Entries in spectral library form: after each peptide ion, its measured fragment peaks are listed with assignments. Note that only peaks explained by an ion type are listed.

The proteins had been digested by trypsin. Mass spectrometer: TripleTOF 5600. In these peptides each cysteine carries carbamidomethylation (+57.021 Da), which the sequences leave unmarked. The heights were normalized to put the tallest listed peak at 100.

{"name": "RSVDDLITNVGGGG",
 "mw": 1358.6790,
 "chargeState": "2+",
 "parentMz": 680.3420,
 "masses": [799.433, 573.262, 1014.509, 686.351, 1113.590, 561.260, 900.484, 1170.629, 771.438, 671.838, 882.459, 133.059, 400.223, 458.238, 190.080, 614.325, 544.229, 346.174, 556.239, 115.051],
 "heights": [100, 72, 57, 54, 43, 39, 29, 21, 19, 19, 17, 13, 12, 12, 10, 10, 9, 8, 8, 6],
 "ion": ["b7", "b5", "b9", "b6", "b10", "y7", "b8", "b11", "a7", "precursor-NH3(2+)", "b8-H2O", "y2", "b7(2+)", "b4", "y3", "b12(2+)", "y7-NH3", "y5", "b5-NH3", "y2-H2O"]}
Probability: 0.90

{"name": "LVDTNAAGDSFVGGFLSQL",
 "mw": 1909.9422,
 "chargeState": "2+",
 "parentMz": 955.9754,
 "masses": [347.190, 721.387, 685.347, 820.443, 1565.775, 1173.549, 1305.631, 614.315, 243.136, 260.165, 330.169, 1304.619, 120.082, 460.278, 1190.564, 1451.680, 543.275, 402.163, 1091.500],
 "heights": [100, 89, 73, 62, 56, 46, 45, 44, 40, 34, 32, 31, 31, 30, 29, 27, 25, 24, 24],
 "ion": ["y3", "y7", "b7", "y8", "y16-H2O", "b12-NH3", "b14 M+1", "b6", "y2-NH3", "y2", "y3-NH3", "b14", "imm. F", "y4", "b12", "b15", "b5", "internal DTNA", "b11"]}
Probability: 0.99

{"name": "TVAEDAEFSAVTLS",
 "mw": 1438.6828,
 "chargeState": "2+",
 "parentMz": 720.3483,
 "masses": [1316.649, 1203.562, 173.128, 1003.434, 120.082, 316.114, 201.122, 1021.445, 219.133, 716.308, 932.409, 863.382, 950.420, 845.357, 1221.574, 706.388, 1102.492, 215.140, 201.086, 1239.577, 1168.533],
 "heights": [100, 67, 59, 53, 50, 46, 44, 44, 38, 34, 28, 22, 22, 22, 19, 16, 15, 12, 9, 9, 6],
 "ion": ["b13-H2O", "b12-H2O", "a2", "b10-H2O", "imm. F", "internal AED", "b2", "b10", "y2", "b7", "b9-H2O", "b8", "b9", "b8-H2O", "b12", "y7-H2O", "b11-H2O", "internal TL", "internal AE", "y12", "y11"]}
Probability: 0.99